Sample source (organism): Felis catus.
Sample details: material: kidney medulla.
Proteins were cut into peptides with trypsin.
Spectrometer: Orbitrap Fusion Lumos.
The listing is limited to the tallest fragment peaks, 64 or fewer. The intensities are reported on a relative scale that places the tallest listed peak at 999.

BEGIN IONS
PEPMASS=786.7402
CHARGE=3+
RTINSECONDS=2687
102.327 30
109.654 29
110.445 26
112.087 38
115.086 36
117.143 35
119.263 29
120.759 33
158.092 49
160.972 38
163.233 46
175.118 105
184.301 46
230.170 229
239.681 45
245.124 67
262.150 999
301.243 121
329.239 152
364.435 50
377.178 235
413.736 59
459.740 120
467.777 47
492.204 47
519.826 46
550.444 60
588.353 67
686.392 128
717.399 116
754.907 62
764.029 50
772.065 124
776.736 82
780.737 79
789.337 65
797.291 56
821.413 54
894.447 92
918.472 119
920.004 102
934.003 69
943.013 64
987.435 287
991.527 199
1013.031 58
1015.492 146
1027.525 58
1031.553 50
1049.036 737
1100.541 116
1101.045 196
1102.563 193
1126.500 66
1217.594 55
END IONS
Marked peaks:
y1: 175.118
y2: 262.150
y3: 377.178
y4: 492.204
y7: 789.337
y9: 987.435
y15 2+: 821.413
y19 2+: 1015.492
b1: 329.239
b4: 588.353
b5: 717.399
b7: 918.472
b8: 1031.553
b11 2+: 686.392
b16 2+: 934.003
b17 2+: 991.527
b18 2+: 1049.036
y1-NH3: 158.092
y2-NH3: 245.124
a1: 301.243
parent-H2O 3+: 780.737
imm(R-NH3): 112.087
cleaved tag: 230.170
Best hit: (tmt)-VSATENSLAIRPTPAEDDSR
Match probability: 0.99
PTMs: a TMT 6/10/11-plex tag on the N-terminus | Chemical formula: C95[13C]4H165N28[15N]O37 | Mass error: -1.6 ppm | Share of listed intensity explained: 66% | Order not fixed by the main ion series: S2-T4, N6-S7, A9-R11, P12-T13, P14-E16